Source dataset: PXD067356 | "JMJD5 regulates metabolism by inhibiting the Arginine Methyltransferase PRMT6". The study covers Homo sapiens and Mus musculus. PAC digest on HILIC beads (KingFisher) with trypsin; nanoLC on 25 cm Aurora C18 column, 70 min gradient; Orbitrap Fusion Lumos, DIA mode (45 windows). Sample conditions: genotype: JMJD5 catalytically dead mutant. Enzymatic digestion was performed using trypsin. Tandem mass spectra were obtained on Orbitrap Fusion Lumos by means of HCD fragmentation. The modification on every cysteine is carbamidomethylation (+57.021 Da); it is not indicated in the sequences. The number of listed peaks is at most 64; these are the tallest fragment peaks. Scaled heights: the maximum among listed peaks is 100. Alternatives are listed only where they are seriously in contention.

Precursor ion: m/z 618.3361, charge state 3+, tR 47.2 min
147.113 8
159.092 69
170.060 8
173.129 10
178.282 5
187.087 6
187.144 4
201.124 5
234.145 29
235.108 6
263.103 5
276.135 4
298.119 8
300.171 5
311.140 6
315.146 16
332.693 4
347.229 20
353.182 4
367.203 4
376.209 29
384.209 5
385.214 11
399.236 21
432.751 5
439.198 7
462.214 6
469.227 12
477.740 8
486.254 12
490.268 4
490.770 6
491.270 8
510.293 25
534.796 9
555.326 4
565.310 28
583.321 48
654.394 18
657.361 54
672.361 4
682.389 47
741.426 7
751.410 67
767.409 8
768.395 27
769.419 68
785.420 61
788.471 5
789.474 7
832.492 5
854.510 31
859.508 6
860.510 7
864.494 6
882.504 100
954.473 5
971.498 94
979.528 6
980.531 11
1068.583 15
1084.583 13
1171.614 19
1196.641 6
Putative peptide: RIEPSVSLWQFYLSK
Match probability: 0.99
Chemical formula: C88H133N21O23; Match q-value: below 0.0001; Observed mass: 1851.986 Da
Peak annotations: 147.113 -> y1, 234.145 -> y2, 347.229 -> y3, 510.293 -> y4, 657.361 -> y5, 785.420 -> y6, 971.498 -> y7, 486.254 -> y7²⁺, 1084.583 -> y8, 1171.614 -> y9, 399.236 -> b3, 583.321 -> b5, 682.389 -> b6, 769.419 -> b7, 385.214 -> b7²⁺, 882.504 -> b8, 1068.583 -> b9, 534.796 -> b9²⁺, 1196.641 -> b10, 672.361 -> b11²⁺, 767.409 -> y6-H2O, 768.395 -> y6-NH3, 384.209 -> y6-H2O²⁺, 954.473 -> y7-NH3, 477.740 -> y7-NH3²⁺, 565.310 -> b5-H2O, 332.693 -> b6-H2O²⁺, 751.410 -> b7-H2O, 376.209 -> b7-H2O²⁺, 864.494 -> b8-H2O, 432.751 -> b8-H2O²⁺, 555.326 -> a5, 654.394 -> a6, 741.426 -> a7, 854.510 -> a8, 173.129 -> int(SL-CO), 201.124 -> int(SL), 276.135 -> int(QF), 300.171 -> int(LW), 311.140 -> int(FY), 315.146 -> int(WQ), 439.198 -> int(QFY), 462.214 -> int(WQF), 159.092 -> imm. W